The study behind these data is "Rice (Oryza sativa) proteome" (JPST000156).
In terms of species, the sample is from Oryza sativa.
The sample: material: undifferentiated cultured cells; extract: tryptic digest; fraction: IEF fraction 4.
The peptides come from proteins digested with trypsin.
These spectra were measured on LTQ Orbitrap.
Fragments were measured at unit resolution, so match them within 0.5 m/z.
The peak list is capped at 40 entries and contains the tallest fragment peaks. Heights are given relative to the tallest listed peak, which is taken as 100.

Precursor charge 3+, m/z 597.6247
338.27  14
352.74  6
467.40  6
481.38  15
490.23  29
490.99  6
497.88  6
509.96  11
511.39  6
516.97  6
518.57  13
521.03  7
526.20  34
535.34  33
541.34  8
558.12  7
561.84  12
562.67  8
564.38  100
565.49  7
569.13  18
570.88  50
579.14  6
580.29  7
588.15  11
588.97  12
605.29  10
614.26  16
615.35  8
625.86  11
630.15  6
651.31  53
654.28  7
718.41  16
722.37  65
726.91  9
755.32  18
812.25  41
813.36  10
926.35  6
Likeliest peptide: KPWEITGPC(+57.02)ASPEYR - very strong, 99%
Formula: C80H119N21O24S
Calculated monoisotopic mass: 1789.8458 Da
Precursor error: +3.6 ppm
Intensity explained: 84%
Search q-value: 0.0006
Protein's organism: Oryza sativa
Measured neutral mass: 1789.852 Da
Order not fixed by the main ion series: K1-E4, P8-C9, Y14-R15
Fragment annotation:
338.27  y2
467.40  y3
564.38  y4
651.31  y5
722.37  y6
490.23  y8 2+
518.57  y9 2+
569.13  y10 2+
625.86  y11 2+
541.34  b4
654.28  b5
755.32  b6
812.25  b7
535.34  b9 2+
570.88  b10 2+
614.26  b11 2+
481.38  y8-H2O 2+
509.96  y9-H2O 2+
526.20  b9-H2O 2+
561.84  b10-H2O 2+
605.29  b11-H2O 2+
718.41  b13-H2O 2+
565.49  y4 13C
813.36  b7 13C